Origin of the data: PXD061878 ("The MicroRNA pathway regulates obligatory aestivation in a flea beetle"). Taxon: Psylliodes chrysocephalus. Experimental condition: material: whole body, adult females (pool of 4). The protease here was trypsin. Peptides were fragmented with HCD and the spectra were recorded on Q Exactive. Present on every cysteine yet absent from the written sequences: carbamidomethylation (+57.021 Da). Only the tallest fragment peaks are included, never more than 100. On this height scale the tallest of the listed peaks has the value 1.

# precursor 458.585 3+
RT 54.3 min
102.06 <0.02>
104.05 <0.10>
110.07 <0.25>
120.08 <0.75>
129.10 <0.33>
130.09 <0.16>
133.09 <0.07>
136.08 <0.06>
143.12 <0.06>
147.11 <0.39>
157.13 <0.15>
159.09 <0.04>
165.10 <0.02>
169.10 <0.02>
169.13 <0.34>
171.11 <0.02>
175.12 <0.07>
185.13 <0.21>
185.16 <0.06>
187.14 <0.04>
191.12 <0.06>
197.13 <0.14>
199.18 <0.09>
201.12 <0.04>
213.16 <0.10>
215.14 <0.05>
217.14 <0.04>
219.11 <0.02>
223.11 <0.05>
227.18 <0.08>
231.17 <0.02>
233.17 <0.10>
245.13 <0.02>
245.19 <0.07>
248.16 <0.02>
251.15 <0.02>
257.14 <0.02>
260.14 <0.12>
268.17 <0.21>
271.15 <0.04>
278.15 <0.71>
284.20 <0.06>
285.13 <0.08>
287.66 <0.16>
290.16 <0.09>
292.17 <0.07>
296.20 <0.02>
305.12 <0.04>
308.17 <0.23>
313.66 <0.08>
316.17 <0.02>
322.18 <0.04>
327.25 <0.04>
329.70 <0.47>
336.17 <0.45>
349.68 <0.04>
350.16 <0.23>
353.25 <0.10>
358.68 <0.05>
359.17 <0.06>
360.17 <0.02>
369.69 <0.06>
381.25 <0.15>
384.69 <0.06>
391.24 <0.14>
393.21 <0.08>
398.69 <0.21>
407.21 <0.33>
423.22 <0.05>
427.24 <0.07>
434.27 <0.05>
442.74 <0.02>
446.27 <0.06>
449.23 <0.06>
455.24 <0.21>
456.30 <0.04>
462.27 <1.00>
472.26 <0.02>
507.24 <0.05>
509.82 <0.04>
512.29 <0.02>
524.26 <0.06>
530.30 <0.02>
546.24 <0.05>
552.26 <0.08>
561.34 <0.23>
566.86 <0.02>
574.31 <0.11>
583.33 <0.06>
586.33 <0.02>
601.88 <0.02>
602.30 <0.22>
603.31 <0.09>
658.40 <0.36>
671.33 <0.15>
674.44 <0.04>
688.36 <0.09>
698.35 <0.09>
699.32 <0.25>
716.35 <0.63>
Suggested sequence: GLHFFNPVAIMK
ID confidence: very high, 99%
Modified residues: none | Share of listed intensity explained: 71% | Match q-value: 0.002 | From protein: 3-hydroxyacyl-CoA dehydrogenase (PSYICH_LOCUS1880, A0A9P0CG67) | Position in protein: 162-173 | Taxon: Psylliodes chrysocephalus | Termini: one end was not made by the enzyme
Ion assignments:
104.05: imm M
110.07: imm H
120.08: imm F
129.10: y1-H2O
130.09: y1-NH3
143.12: a2
147.11: y1
157.13: internal AI-CO
169.13: internal PV-CO
171.11: b2
185.13: internal AI
197.13: internal PV
217.14: internal IM-CO
245.13: internal IM
251.15: internal LH
257.14: internal HF-CO
260.14: y2-H2O
268.17: internal PVA
278.15: y2
284.20: internal VAI
285.13: internal HF
290.16: b3-H2O
308.17: b3
316.17: internal AIM
329.70: y6++
350.16: b6-NH3++
358.68: b6++
359.17: internal FNP
381.25: internal PVAI
391.24: y3
398.69: b7-NH3++
407.21: b7++
427.24: a4
455.24: b4
462.27: y4
512.29: internal PVAIM
546.24: internal HFFN
561.34: y5
658.40: y6
688.36: a6
699.32: b6-NH3
716.35: b6